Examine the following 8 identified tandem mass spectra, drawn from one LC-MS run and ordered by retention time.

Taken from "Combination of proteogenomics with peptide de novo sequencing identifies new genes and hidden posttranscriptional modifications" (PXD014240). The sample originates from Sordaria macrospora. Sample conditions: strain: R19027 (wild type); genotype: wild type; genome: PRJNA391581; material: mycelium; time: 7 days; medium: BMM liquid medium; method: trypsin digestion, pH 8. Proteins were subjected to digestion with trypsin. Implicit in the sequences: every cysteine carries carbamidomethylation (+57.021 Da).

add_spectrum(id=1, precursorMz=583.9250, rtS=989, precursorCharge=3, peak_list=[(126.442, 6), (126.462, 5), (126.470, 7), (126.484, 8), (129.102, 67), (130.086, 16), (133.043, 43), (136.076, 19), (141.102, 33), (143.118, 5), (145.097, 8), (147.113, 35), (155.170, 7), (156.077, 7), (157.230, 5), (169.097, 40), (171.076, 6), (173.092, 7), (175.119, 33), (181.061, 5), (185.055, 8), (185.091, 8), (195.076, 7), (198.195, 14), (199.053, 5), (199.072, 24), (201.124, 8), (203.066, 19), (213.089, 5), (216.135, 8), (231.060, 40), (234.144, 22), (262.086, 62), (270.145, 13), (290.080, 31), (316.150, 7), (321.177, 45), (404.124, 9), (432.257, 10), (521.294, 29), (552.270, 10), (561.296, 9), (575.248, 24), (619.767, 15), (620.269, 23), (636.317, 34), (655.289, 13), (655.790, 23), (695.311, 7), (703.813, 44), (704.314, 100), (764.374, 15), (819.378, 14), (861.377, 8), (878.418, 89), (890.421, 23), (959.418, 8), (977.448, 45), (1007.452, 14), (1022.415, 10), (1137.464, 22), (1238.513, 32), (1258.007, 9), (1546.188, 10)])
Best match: DDIPATCSAEEEKER, probability 99%
Modified residues: only the fixed ones
Bond coverage: 11 of 14
Peak identities:
977.45 y8
703.81 y12 2+
133.04 imm C(cam)
231.06 b2
175.12 y1
1238.51 y10
890.42 y7
1137.46 y9
203.07 a2
619.77 y10 2+
819.38 y6
655.29 y11 2+
270.15 internal PAT
432.26 y3
561.30 y4
695.31 y12-NH3 2+
316.15 a3

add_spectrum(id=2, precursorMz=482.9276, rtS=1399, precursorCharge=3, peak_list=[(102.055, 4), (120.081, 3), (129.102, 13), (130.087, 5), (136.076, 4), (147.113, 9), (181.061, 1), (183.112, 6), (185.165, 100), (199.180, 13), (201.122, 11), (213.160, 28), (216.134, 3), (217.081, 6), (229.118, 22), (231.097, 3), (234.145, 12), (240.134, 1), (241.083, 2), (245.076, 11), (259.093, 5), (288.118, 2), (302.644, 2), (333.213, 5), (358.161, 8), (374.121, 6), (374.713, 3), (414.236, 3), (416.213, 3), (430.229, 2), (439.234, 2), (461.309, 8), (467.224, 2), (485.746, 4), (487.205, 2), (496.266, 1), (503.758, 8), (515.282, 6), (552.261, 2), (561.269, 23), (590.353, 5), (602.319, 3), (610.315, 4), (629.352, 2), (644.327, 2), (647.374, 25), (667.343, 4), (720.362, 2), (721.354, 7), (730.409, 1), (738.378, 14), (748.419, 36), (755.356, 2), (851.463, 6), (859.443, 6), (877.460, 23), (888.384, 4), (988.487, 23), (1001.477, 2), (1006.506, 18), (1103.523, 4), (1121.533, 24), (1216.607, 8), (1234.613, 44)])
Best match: LVLDEETGEKVSK, probability 99%
Modified residues: none
Bond coverage: 12 of 12
Peak identities:
185.17 a2
1234.61 y11
748.42 y7
213.16 b2
647.37 y6
1121.53 y10
988.49 y9-H2O
877.46 y8
561.27 y10 2+
229.12 internal LD
1006.51 y9
129.10 y1-H2O
234.15 y2
245.08 internal DE
201.12 internal LD-CO
147.11 y1
461.31 y4
358.16 internal LDE
503.76 y9 2+
1216.61 y11-H2O
859.44 y8-H2O
217.08 internal DE-CO
374.12 internal DEE
259.09 internal EE
590.35 y5
333.21 y3
130.09 y1-NH3
102.06 imm E
1103.52 y10-H2O
667.34 y12 2+
374.71 y7 2+
414.24 internal GEKV
416.21 internal TGEK
216.13 y2-H2O
231.10 internal ET
439.23 y8 2+
430.23 y8-H2O 2+
288.12 internal ETG
487.21 internal LDEE
552.26 y10-H2O 2+
241.08 internal EE-H2O
730.41 y7-H2O

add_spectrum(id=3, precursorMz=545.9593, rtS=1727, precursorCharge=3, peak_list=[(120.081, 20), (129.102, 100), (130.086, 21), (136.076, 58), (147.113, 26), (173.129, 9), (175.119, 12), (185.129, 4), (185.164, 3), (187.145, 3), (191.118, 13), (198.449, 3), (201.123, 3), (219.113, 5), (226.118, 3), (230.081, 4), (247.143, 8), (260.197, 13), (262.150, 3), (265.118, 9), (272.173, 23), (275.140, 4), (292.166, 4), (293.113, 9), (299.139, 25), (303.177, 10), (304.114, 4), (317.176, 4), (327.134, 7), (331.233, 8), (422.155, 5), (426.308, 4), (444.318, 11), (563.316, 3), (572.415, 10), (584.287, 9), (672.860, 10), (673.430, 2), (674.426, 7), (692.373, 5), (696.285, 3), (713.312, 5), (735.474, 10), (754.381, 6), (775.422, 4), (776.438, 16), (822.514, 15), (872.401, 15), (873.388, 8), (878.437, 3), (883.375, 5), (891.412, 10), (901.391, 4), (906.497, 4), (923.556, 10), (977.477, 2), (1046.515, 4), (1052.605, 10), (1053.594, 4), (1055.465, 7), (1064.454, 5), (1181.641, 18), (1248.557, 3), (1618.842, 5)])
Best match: KYYEETSYKLALK, probability 99%
Modified residues: none
Bond coverage: 12 of 12
Peak identities:
129.10 y1-H2O
136.08 imm Y
147.11 y1
130.09 y1-NH3
1181.64 y10
822.51 y7
260.20 y2
444.32 y4
1052.61 y9
572.42 y5
672.86 y11 2+
923.56 y8
735.47 y6
331.23 y3
754.38 y12 2+
219.11 b3-H2O 2+
1064.45 b8
713.31 b5
883.38 b7-H2O
422.16 internal YEE
275.14 b2-NH3
426.31 y4-H2O
292.17 b2
901.39 b7
696.29 b5-NH3

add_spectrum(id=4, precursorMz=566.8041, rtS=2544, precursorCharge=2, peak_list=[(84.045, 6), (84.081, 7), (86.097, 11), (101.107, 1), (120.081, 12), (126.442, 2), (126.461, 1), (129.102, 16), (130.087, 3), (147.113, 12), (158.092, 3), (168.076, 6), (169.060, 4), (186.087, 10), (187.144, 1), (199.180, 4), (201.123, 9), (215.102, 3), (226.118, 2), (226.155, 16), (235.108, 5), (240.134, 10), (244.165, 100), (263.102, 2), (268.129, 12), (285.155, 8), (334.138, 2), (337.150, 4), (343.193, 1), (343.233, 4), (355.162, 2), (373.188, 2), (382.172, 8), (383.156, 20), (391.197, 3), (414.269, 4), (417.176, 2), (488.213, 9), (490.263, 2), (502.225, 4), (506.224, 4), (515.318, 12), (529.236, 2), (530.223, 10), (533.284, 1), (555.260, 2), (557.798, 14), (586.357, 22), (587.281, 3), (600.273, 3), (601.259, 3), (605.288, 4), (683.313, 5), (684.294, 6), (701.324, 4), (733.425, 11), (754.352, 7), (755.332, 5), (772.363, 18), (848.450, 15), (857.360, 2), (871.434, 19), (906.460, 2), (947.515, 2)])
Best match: QGVDFATAVPK, probability 99%
Modified residues: none
Bond coverage: 9 of 10
Peak identities:
244.17 y2
586.36 y6
383.16 b4-NH3
871.43 b9-H2O
772.36 b8-H2O
129.10 y1-H2O
226.16 y2-H2O
848.45 y8
557.80 precursor-H2O 2+
515.32 y5
268.13 b3-NH3
120.08 imm F
147.11 y1
733.43 y7
186.09 b2
530.22 b5-NH3
285.16 b3
382.17 b4-H2O
84.08 imm K-NH3
168.08 b2-H2O
84.05 imm Q-NH3
235.11 internal DF-CO
169.06 b2-NH3
343.23 y3
701.32 b7-H2O
414.27 y4
601.26 b6-NH3
391.20 internal FATA
215.10 internal VD
158.09 a2
130.09 y1-NH3
600.27 b6-H2O
263.10 internal DF
529.24 b5-H2O
947.52 y9
334.14 internal DFA
101.11 imm K

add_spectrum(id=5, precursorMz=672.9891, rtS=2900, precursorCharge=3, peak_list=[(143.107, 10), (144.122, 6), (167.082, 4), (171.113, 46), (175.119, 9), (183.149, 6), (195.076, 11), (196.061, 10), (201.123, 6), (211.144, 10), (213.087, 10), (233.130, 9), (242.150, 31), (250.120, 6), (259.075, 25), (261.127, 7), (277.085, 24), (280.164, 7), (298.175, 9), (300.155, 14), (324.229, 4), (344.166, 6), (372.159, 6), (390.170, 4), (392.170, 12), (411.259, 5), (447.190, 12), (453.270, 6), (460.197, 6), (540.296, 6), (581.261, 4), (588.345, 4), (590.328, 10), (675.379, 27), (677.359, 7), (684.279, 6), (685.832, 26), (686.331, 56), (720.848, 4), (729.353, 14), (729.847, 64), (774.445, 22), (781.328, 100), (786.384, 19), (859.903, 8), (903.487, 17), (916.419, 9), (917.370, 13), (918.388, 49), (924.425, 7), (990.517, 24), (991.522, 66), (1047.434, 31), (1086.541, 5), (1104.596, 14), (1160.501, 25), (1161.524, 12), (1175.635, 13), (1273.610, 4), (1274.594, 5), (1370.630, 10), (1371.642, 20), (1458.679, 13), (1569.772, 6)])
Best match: AVEM[+15.9949]ISPLLEHPYEGCR, probability 99%
Modified residues: oxidation on M4
Bond coverage: 13 of 16
Peak identities:
781.33 y6
918.39 y7
171.11 b2
1047.43 y8
685.83 y11 2+
1160.50 y9
729.35 y12 2+
300.16 b3
392.17 y3
447.19 b4
1370.63 y11
590.33 internal PLLEH
298.18 internal ISP
175.12 y1
280.16 internal ISP-H2O
372.16 internal EM[+15.9949]I-H2O
684.28 y5
453.27 internal PLLE
411.26 internal ISPL
1273.61 y10
390.17 internal EM[+15.9949]I
324.23 internal PLL

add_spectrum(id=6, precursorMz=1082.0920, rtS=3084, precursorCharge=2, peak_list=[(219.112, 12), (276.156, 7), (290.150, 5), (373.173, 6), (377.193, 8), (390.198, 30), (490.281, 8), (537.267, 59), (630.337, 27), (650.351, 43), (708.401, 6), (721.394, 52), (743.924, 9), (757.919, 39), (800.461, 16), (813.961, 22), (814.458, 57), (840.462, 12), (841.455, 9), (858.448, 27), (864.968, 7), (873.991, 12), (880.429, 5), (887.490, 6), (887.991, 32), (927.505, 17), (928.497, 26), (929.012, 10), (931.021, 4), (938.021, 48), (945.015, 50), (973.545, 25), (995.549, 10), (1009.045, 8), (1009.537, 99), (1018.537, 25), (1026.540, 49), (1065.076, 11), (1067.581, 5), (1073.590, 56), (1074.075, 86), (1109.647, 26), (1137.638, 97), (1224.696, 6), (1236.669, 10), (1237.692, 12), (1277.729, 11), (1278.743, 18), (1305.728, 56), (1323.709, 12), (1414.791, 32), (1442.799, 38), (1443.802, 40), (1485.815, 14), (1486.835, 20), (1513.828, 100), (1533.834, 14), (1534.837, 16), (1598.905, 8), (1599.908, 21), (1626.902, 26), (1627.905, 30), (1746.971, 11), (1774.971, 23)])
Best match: FAAPSRPLSPLPAHALFNEK, probability 99%
Modified residues: none
Bond coverage: 13 of 19
Peak identities:
1513.83 b15
1137.64 b11
537.27 y4
1073.59 precursor-NH3 2+
1305.73 b13
721.39 y6
1026.54 y9
650.35 y5
1443.80 b14 13C
1442.80 b14
1414.79 a14
1627.91 b16 13C
390.20 y3
630.34 b6
858.45 y7
1109.65 a11
1626.90 b16
813.96 b16 2+
927.51 b9
1534.84 y14 13C
1533.83 y14
219.11 b2
840.46 b8
1323.71 y12
1277.73 a13
929.01 y17-NH3 2+
1236.67 y11
1009.05 b19 2+
377.19 internal PAHA
276.16 y2
373.17 y3-NH3
887.49 b17 2+
290.15 b3

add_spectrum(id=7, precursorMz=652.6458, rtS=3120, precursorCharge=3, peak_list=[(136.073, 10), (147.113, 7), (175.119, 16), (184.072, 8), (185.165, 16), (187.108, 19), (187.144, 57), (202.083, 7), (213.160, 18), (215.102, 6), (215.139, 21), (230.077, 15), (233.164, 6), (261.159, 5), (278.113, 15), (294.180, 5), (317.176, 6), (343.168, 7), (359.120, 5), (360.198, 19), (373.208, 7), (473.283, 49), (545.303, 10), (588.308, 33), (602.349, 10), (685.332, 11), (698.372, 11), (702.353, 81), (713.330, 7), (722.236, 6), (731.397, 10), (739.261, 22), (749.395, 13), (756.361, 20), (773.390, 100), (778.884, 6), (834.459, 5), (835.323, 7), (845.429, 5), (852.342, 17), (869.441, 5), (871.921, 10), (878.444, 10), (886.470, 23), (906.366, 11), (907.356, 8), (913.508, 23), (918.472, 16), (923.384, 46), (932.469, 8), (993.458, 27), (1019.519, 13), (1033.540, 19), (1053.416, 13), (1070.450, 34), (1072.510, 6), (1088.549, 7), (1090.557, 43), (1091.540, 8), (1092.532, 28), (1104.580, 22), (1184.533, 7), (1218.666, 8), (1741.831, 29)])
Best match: NDENEHIAFLANDLNAR, probability 99%
Modified residues: none
Bond coverage: 12 of 16
Peak identities:
773.39 y7
702.35 y6
473.28 y4
923.38 b8
1070.45 b9
588.31 y5
886.47 y8
1104.58 y10
739.26 b6
756.36 y7-NH3
1033.54 y9
360.20 y3
852.34 b7
175.12 y1
230.08 b2
1053.42 b9-NH3
685.33 y6-NH3
906.37 b8-NH3
202.08 a2
835.32 b7-NH3
343.17 y3-NH3
233.16 internal FL-CO
722.24 b6-NH3
869.44 y8-NH3
261.16 internal FL
359.12 b3
Looks chimeric with: VLVDEGFAAEVR (2+, m/z 652.85): b2 213.16, y5 545.30, y7 749.40, y9 993.46, y10 1092.53

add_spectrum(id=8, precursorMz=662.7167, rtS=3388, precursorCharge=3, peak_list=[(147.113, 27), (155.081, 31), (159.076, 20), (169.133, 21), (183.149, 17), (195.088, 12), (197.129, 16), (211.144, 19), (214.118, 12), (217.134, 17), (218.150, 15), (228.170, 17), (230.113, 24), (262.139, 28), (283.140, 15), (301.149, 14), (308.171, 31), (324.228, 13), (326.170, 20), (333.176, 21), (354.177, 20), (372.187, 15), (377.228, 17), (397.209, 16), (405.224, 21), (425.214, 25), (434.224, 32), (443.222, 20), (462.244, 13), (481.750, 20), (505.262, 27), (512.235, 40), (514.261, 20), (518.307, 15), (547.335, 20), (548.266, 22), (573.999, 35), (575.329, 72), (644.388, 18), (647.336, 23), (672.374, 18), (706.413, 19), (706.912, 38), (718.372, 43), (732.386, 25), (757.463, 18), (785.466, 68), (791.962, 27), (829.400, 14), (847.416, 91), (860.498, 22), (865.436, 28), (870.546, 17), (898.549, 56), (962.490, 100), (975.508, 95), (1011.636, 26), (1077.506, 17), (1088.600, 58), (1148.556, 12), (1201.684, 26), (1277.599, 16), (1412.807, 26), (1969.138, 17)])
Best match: GPLHGIPILLKDNIATADK, probability 99%
Modified residues: none
Bond coverage: 14 of 18
Peak identities:
975.51 y9
847.42 y8
575.33 b6
785.47 b8
1088.60 y10
898.55 b9
434.22 y4
308.17 internal LHG
155.08 b2
262.14 y2
505.26 y5
147.11 y1
1011.64 b10
1201.68 y11
732.39 y7
333.18 y3
405.22 b4
547.34 a6
706.41 y13 2+
211.14 internal PL
183.15 internal PL-CO
377.23 a4
518.31 internal PLHGI
829.40 y8-H2O
462.24 b5
324.23 internal IPI
195.09 internal HG
Looks chimeric with: SAAAAAAPVEADPFAVNTDAK (3+, m/z 663.00): b2 159.08, y2 218.15, b3 230.11, b4 301.15, b5 372.19, b6 443.22, b7 514.26, y5 548.27, y6 647.34, y7 718.37, y8 865.44, y9 962.49, y11 1148.56, y12 1277.60